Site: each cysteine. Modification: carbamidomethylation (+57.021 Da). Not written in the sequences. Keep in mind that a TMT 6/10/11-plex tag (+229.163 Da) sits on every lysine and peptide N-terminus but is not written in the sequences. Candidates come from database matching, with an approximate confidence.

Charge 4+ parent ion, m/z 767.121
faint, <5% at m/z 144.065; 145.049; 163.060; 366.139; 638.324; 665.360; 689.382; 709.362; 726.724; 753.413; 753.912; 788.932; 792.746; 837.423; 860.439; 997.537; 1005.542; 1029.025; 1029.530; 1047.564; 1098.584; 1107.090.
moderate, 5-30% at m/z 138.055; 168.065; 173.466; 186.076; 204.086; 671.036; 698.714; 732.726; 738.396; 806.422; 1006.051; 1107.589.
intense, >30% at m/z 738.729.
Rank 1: KVAN[Glycan:HexNAc2Hex4]SSEQAGSYVGR
Est. probability: 90%
Next best: none
Mods: an N-glycan of composition HexNAc2Hex4 on N4 | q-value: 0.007 | Protein: Hydrolase-like protein (CTHT_0049390, G0SB94) | Protein's organism: Chaetomium thermophilum
Labelled peaks: 638.324: y6 | 709.362: y7 | 837.423: y8 | 138.055: HexNAc fragment | 144.065: HexNAc fragment | 168.065: HexNAc-2H2O | 186.076: HexNAc-H2O | 204.086: HexNAc | 366.139: HexHexNAc | 671.036: Y0^3 | 738.729: Y1^3 | 806.422: Y2^3 | 860.439: Y3^3 | 1006.051: Y0^2 | 1107.589: Y1^2

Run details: Species sampled: Thermochaetoides thermophila. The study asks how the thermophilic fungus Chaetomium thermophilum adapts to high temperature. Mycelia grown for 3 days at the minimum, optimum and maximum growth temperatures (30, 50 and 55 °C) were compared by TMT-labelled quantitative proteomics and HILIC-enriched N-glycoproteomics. The sample: strain: CGMCC 3.17990; material: mycelium; medium: CCM medium; time: 3 days growth; temperature: 30, 50 and 55 °C mixed in one TMT set; fraction: 9. Digested with trypsin. The measurements used Q Exactive Plus as the mass spectrometer and HCD for fragmentation.